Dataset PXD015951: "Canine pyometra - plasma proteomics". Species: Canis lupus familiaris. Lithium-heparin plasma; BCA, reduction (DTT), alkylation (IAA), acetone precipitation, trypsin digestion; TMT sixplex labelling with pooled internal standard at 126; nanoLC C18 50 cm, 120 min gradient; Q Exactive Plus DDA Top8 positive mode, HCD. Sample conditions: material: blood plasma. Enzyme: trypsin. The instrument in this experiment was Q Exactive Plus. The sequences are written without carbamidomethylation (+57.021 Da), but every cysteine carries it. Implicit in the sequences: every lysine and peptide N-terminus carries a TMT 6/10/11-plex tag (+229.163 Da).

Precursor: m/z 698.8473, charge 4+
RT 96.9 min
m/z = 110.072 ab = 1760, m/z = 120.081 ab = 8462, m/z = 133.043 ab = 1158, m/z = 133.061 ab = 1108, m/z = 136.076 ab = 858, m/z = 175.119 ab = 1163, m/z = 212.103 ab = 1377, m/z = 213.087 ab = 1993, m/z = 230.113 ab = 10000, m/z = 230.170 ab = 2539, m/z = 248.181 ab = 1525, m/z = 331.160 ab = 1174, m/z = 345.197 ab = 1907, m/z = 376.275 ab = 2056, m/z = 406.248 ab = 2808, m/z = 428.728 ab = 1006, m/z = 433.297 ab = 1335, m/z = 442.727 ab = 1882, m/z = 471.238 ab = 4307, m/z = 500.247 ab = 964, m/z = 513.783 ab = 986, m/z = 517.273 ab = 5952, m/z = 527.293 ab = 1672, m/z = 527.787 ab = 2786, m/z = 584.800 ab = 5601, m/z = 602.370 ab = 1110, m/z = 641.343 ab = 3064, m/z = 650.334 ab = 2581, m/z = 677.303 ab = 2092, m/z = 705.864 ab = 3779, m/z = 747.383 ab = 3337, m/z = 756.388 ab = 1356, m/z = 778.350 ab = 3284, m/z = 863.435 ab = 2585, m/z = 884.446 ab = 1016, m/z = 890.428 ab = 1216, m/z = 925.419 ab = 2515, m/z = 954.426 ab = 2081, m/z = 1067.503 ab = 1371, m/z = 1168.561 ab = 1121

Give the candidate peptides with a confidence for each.
1) EFGSPHGINLETVDAAFTCPGTSR	99%

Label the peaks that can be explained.
| m/z | ion |
|---|---|
| 175.119 | y1 |
| 517.273 | y5 |
| 677.303 | y6 |
| 778.350 | y7 |
| 925.419 | y8 |
| 1067.503 | y10 |
| 650.334 | b4 |
| 747.383 | b5 |
| 884.446 | b6 |
| 442.727 | b6++ |
| 471.238 | b7++ |
| 584.800 | b9++ |
| 641.343 | b10++ |
| 705.864 | b11++ |
| 756.388 | b12++ |
| 863.435 | b14++ |
| 500.247 | y5-NH3 |
| 110.072 | immonium H |
| 120.081 | immonium F |
| 133.043 | immonium C(cam) |
| 230.170 | tag ion |